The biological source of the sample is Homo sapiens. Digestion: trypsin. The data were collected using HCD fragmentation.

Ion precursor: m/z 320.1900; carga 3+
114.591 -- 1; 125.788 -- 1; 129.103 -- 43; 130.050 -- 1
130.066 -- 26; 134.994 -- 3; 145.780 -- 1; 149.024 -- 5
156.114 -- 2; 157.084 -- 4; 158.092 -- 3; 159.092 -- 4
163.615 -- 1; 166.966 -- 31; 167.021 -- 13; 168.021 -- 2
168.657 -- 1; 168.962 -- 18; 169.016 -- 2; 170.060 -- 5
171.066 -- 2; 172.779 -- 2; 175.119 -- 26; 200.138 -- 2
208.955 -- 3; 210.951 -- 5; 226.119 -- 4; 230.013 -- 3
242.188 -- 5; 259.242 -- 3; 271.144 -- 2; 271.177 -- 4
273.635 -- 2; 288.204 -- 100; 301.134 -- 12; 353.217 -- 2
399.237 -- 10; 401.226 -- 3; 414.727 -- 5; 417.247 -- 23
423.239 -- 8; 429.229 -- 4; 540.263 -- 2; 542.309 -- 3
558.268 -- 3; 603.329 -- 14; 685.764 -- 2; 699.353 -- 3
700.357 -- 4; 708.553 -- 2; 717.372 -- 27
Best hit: LKNWEIR
Match probability: 0.90
Error: +8.9 ppm
Intensity explained: 55%
Bond coverage: 6 of 6
Protein's organism: Homo sapiens
Order not shown by the fragments: none
Identified fragments: 175.119 is y1 | 288.204 is y2 | 417.247 is y3 | 603.329 is y4 | 717.372 is y5 | 423.239 is y6²⁺ | 242.188 is b2 | 542.309 is b4 | 158.092 is y1-NH3 | 271.177 is y2-NH3 | 399.237 is y3-H2O | 699.353 is y5-H2O | 414.727 is y6-NH3²⁺ | 301.134 is int. NW | 429.229 is int. KNW | 558.268 is int. KNWE | 159.092 is W immonium